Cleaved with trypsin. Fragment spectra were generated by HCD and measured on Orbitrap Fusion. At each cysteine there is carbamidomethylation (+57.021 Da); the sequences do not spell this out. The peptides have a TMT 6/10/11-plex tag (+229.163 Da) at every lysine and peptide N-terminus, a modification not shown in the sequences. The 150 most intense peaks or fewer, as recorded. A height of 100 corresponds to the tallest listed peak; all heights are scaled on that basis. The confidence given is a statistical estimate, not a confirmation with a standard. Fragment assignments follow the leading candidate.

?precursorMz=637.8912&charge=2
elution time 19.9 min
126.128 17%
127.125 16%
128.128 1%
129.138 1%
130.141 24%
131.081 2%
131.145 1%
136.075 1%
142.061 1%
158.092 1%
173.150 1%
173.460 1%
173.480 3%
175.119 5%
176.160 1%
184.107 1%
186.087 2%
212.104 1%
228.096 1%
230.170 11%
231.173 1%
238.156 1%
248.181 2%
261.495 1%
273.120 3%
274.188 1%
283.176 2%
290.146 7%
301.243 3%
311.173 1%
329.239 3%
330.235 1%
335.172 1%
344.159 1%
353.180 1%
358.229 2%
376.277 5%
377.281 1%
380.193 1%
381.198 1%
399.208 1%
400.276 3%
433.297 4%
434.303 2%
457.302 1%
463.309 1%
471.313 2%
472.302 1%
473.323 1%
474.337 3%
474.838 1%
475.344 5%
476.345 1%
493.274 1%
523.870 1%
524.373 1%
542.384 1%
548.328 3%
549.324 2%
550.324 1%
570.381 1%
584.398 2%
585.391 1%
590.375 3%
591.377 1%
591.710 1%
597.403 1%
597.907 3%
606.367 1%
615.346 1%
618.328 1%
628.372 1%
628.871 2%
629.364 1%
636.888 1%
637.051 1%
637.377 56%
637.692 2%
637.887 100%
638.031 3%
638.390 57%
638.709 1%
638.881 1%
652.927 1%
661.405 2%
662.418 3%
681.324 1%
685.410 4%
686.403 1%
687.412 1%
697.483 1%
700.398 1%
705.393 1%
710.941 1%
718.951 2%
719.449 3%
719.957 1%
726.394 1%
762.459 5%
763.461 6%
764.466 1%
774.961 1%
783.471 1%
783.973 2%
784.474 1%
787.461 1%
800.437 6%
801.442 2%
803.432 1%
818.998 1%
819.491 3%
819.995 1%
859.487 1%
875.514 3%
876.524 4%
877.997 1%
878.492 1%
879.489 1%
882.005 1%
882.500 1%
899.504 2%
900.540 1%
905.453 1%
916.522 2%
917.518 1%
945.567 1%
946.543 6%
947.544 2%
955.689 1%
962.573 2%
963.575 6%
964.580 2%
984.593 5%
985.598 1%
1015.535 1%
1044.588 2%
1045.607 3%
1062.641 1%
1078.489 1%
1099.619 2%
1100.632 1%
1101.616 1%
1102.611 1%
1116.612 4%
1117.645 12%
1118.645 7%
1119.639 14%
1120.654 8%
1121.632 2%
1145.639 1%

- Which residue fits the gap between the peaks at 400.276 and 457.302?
  Between the peaks lies a gap of 57.026, matching glycine (G), for which the residue mass is 57.021.

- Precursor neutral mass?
  Applying (m/z − 1.00728) × 2 yields 1273.768 Da.

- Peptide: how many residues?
  A total of 8 residues.

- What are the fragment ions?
  126.128 reporter ion | 127.125 reporter ion | 128.128 reporter ion | 129.138 reporter ion | 130.141 reporter ion | 131.145 reporter ion | 230.170 whole tag | 231.173 whole tag 13C | 301.243 a1 | 329.239 b1 | 376.277 y1 | 377.281 y1 13C | 400.276 b2 | 457.302 b3 | 475.344 y2 | 476.345 y2 13C | 542.384 a4 | 570.381 b4 | 590.375 y3 | 591.377 y3 13C | 637.887 parent++ | 638.390 parent++ 13C | 685.410 b5 | 705.393 y4 | 800.437 b6 | 801.442 b6 13C | 875.514 y6 | 899.504 b7 | 946.543 y7 | 947.544 y7 13C

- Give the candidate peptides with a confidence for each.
  VAGLDDVK
Confidence in the match: 99%